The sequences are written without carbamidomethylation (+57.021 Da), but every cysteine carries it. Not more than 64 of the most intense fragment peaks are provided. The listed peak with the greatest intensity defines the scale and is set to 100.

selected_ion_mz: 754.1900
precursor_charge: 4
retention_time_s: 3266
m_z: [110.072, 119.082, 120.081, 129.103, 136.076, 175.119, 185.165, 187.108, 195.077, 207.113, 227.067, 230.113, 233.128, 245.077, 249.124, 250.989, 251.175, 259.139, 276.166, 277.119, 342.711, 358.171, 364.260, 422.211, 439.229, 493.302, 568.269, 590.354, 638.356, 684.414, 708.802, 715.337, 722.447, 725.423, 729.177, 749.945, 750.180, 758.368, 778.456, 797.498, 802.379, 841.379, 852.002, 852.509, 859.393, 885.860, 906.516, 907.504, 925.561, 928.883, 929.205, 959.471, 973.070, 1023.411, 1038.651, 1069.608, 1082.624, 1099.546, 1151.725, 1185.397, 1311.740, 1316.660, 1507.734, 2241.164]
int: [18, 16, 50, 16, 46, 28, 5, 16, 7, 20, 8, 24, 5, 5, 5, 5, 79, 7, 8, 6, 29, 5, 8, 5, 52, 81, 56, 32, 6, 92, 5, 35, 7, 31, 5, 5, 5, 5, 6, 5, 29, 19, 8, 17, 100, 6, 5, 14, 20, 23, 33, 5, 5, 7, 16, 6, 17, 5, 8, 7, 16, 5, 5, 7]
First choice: TQETVQRILLEPYKYLLQLPGKQVR, probability 90%
Modified residues: none
Monoisotopic mass: 3012.7124 Da
Neutral mass: 3012.731 Da
Residues whose order the peaks leave open: T1-Q2, T4-L9, L10-E11, P12-Y15, P20-V24
Ions assigned:
136.076 imm. Y
175.119 y_1
230.113 b_2
342.711 y_6(2+)
684.414 y_6
778.456 int(PYKYLL)
797.498 y_7
852.002 y_14(2+)
852.509 y_14(2+) iso1
885.860 y_22(3+)
925.561 y_8
928.883 y_23(3+)
973.070 y_16(2+)
1038.651 y_9
1069.608 b_9
1151.725 y_10
1311.740 b_11

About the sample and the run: The sample was prepared from Homo sapiens. The protease used was trypsin. Ions fragmented via HCD.